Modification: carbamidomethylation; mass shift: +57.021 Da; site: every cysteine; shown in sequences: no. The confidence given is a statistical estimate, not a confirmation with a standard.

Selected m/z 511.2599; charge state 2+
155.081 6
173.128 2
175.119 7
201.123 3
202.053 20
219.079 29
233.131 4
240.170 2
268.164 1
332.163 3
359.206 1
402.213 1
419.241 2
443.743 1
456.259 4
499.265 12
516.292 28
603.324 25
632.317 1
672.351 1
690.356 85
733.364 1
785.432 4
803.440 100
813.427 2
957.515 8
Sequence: AM[+15.9949]ISSPPFR
Confidence in the match: 99%
Modifications: oxidation on M2
Elemental formula: C45H72N12O13S
Matched intensity: 87%
Cleavages seen: 6 of 8
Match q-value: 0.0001
Matched peaks: 155.081: b2-CH4SO | 173.128: int IS-CO | 175.119: y1 | 201.123: int IS | 219.079: b2 | 268.164: b3-CH4SO | 332.163: b3 | 402.213: y3-NH3 | 419.241: y3 | 499.265: y4-NH3 | 516.292: y4 | 603.324: y5 | 672.351: y6-H2O | 690.356: y6 | 785.432: y7-H2O | 803.440: y7

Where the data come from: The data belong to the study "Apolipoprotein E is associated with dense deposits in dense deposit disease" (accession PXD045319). The analysed material came from Homo sapiens. Experimental condition: material: laser-microdissected glomeruli (FFPE kidney biopsy); clinical group: dense deposit disease. Enzyme: trypsin.